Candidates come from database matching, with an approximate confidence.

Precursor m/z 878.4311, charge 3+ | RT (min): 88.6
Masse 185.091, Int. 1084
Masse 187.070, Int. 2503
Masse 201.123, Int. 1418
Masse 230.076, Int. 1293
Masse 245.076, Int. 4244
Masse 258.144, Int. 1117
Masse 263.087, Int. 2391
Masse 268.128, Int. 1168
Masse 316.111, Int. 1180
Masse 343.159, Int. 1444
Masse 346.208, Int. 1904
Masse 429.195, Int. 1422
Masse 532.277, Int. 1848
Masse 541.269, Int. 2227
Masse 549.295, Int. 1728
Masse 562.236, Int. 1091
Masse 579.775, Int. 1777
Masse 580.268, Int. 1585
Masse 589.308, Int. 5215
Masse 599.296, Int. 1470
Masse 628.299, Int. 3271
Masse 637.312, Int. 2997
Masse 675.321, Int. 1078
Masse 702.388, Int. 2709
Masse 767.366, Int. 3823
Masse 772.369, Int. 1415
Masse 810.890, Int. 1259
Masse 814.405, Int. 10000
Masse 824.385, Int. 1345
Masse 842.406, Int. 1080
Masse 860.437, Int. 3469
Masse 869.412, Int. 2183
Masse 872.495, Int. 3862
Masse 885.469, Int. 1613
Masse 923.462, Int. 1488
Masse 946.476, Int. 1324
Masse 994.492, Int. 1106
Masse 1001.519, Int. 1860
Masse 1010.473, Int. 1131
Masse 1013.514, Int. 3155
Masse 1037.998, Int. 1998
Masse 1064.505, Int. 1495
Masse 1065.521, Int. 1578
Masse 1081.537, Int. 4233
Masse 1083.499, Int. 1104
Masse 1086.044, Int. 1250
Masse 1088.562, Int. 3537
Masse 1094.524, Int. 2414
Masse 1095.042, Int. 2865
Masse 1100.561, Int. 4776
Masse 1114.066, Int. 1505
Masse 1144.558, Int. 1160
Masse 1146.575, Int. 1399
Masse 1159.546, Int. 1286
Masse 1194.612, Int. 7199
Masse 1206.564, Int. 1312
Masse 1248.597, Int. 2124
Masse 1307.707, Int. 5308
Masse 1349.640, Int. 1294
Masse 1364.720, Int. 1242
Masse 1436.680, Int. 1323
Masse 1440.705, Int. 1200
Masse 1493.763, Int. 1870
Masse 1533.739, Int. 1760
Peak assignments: y2-NH3 = 258.14; y3 = 346.21; y5 = 589.31; y12^2 = 675.32; y6 = 702.39; y14^2 = 767.37; b8 = 772.37; y15^2 = 810.89; y8 = 872.50; b9 = 885.47; b10 = 1013.51; y10 = 1088.56; b11 = 1100.56; b22^2 = 1144.56; y11 = 1248.60; y12 = 1349.64; y13 = 1436.68; y14 = 1533.74
Candidate: AAGSELKDIQSPSTC[+57.0215]SEGLLGWAQK, 99%
Precursor mass error: -3.3 ppm
Measured neutral mass: 2632.271 Da

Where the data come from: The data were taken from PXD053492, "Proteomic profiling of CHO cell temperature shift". The specimen is from Cricetulus griseus. Sample conditions: strain: CHO-K1 (monoclonal antibody producing); material: cells; medium: SFM-II; treatment: 37 °C (no shift). Digested with trypsin. Acquired on Orbitrap Eclipse with HCD.